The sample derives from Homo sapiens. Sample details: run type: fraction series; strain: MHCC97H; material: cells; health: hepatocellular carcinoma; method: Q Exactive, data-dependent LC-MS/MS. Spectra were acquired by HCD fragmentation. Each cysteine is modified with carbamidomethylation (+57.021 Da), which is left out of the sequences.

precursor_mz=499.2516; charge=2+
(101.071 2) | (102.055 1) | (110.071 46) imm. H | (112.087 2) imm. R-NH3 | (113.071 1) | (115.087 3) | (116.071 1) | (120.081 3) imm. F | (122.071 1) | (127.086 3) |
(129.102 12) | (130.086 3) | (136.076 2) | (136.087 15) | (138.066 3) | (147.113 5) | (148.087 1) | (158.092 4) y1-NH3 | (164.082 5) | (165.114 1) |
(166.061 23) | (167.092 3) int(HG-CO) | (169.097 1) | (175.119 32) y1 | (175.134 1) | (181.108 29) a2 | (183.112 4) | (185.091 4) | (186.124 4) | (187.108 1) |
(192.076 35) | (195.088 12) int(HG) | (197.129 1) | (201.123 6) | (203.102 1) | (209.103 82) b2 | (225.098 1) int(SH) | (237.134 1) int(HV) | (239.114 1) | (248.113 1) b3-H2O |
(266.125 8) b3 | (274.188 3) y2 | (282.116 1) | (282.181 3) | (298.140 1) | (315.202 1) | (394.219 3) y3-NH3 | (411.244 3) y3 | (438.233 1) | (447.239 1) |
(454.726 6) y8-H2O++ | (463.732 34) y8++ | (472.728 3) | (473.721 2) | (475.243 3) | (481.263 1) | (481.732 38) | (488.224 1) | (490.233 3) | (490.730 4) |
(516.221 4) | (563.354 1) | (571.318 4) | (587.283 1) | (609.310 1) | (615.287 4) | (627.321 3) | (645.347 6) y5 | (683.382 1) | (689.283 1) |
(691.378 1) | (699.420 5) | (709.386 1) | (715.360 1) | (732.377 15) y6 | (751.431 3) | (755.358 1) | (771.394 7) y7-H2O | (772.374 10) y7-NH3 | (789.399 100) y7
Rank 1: AHGSFSHVR
Assignment confidence: 0.99
Could also be: none found
PTMs: none; Calculated mass: 996.4890 Da; Mass error: -0.3 ppm; Share of listed intensity explained: 63%; Bond coverage: 7 of 8; Organism: Homo sapiens; Residues whose order the peaks leave open: F5-S6